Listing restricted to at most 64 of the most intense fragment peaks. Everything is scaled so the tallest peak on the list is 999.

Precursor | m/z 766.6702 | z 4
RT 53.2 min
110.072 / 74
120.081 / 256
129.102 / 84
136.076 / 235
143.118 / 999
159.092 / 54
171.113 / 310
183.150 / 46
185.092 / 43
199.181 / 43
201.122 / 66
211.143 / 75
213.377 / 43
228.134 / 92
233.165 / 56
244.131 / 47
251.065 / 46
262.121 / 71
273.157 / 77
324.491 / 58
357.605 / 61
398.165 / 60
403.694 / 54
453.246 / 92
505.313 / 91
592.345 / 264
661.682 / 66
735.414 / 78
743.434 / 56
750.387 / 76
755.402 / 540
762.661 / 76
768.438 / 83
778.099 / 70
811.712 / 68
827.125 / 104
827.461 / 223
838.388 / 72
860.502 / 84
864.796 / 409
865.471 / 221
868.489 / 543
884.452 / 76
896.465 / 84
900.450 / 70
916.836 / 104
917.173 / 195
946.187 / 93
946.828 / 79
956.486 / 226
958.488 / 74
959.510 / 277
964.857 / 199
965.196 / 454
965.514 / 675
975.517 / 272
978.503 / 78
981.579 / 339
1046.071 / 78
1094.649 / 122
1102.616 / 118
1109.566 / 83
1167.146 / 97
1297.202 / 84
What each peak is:
m/z 110.07: immonium H
m/z 120.08: immonium F
m/z 129.10: y1-H2O
m/z 136.08: immonium Y
m/z 143.12: a2
m/z 171.11: b2
m/z 228.13: b3
m/z 244.13: internal SGV
m/z 262.12: internal NF
m/z 453.25: b6-H2O
m/z 505.31: y4
m/z 592.35: y5
m/z 735.41: y12++
m/z 755.40: y6
m/z 778.10: y19+++
m/z 827.13: y20+++
m/z 827.46: y20+++ isotope
m/z 868.49: y7
m/z 917.17: y23+++
m/z 946.19: y24+++
m/z 956.49: b10-NH3
m/z 965.20: y25+++
m/z 981.58: y8
m/z 1046.07: y17++
m/z 1094.65: y9
m/z 1102.62: y18++
m/z 1297.20: y21++
Assignment: GIGSGVNFQLNNQHKFN(deam)ILILYSTTRK
ID confidence: 30%
Not ruled out: GIGSGVNFQLNN(deam)QHKFNILILYSTTRK (20%); GIGSGVNFQLN(deam)NQHKFNILILYSTTRK (15%); GIGSGVNFQLNNQ(deam)HKFNILILYSTTRK (10%)
Localization is not certain.
Protein: F-box only protein 4 (FBXO4, Q9UKT5)
Position in protein: 216-242
Species: Homo sapiens
Neutral mass: 3062.652 Da

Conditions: Source organism: Homo sapiens. MS/MS fragmentation: HCD.